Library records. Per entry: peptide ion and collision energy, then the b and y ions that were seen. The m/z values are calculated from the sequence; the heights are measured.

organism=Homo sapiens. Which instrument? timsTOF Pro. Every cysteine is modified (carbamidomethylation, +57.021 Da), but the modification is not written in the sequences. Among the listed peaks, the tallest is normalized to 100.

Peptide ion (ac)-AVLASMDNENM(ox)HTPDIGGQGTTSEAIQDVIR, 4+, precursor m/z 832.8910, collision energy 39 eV
387.2714	58	y3
397.2445	49	b4
472.2640	30	y8++
502.2984	63	y4
630.3569	86	y5
686.2870	39	b12++
730.3440	39	b7
743.4410	46	y6
785.3372	55	b14++
814.4781	36	y7
943.5208	100	y8
1030.5527	36	y9
1121.5421	28	y21++
1131.6005	11	y10
1178.5635	14	y22++
1232.6481	33	y11
1289.6696	40	y12

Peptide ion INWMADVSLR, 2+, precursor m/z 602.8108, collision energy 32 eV
375.2350	21	y3
414.2136	49	b3
474.3035	74	y4
589.3304	57	y5
660.3675	66	y6
791.4080	60	y7
977.4873	100	y8

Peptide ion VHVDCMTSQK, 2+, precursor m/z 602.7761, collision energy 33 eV
237.1346	36	b2
336.2030	45	b3
362.2034	9	y3
451.2299	56	b4
463.2511	45	y4
594.2916	38	y5
742.3011	28	b6
754.3222	100	y6
869.3492	21	y7
930.3808	32	b8
968.4176	85	y8
1058.4393	37	b9
1105.4764	41	y9

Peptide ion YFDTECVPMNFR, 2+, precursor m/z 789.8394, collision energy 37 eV
527.2136	92	b4
567.2708	43	y4
664.3235	60	y5
763.3920	93	y6
816.2869	82	b6
915.3553	100	b7
923.4226	43	y7
1268.5398	51	y10